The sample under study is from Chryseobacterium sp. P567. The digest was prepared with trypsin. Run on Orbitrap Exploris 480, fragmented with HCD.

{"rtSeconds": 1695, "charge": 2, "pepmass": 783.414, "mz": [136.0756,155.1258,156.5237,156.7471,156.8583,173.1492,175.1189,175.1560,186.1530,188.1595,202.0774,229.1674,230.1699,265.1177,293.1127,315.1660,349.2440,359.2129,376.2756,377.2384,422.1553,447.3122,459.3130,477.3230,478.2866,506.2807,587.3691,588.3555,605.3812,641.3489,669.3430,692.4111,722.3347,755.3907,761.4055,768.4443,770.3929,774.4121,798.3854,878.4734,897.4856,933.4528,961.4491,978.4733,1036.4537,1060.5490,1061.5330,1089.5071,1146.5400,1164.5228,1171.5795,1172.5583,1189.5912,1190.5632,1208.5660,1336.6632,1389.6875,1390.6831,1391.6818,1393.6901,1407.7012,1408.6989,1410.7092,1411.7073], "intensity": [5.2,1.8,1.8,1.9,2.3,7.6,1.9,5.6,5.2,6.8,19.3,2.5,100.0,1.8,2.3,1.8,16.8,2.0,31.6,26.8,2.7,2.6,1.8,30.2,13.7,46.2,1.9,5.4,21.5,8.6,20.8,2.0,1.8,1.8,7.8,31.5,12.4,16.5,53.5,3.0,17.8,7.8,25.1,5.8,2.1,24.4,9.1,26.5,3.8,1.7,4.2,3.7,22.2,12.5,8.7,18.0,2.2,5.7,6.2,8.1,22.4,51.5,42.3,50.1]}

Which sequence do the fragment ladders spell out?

At charge 2+, a precursor m/z of 783.414 gives a neutral mass of 1564.813 Da.

From the C-terminus, the y series, with water plus one proton (19.018) as its origin:
y1 376.2756: +357.2578 = K(+229.16)
y2 477.3230: +101.0474 = T
y3 605.3812: +128.0582 = Q
y4 768.4443: +163.0631 = Y
y5 897.4856: +129.0413 = E
y6 1060.5490: +163.0634 = Y
y7 1189.5912: +129.0422 = E
From: last y ion; to: whole peptide (MH+); difference: 376.23 = F with the terminal +229.16

In the b series, reading runs from the N-terminus and begins at a proton (1.007):
b1 377.2384: +376.2311 = F with the terminal +229.16
b2 506.2807: +129.0423 = E
b3 669.3430: +163.0623 = Y
b4 798.3854: +129.0424 = E
b5 961.4491: +163.0637 = Y
b6 1089.5071: +128.0580 = Q
b7 1190.5632: +101.0561 = T
From the last b ion to the whole peptide (MH+ - H2O): 357.25 = K(+229.16)

(+229.16)-FEYEYQTK(+229.16), calculated mass 1564.818 Da, is the peptide that was matched.

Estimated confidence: 99%
Peak annotations: immonium Y 136.0756 | whole tag 230.1699 | internal EY-28 265.1177 | internal EY 293.1127 | a1 349.2440 | y1 376.2756 | b1 377.2384 | internal EYE 422.1553 | y2-18 459.3130 | y2 477.3230 | a2 478.2866 | b2 506.2807 | y3-18 587.3691 | y3-17 588.3555 | y3 605.3812 | a3 641.3489 | b3 669.3430 | y4 768.4443 | a4 770.3929 | precursor-18^2 774.4121 | b4 798.3854 | y5 897.4856 | a5 933.4528 | b5 961.4491 | y6 1060.5490 | b6 1089.5071 | y7-18 1171.5795 | y7 1189.5912 | b7 1190.5632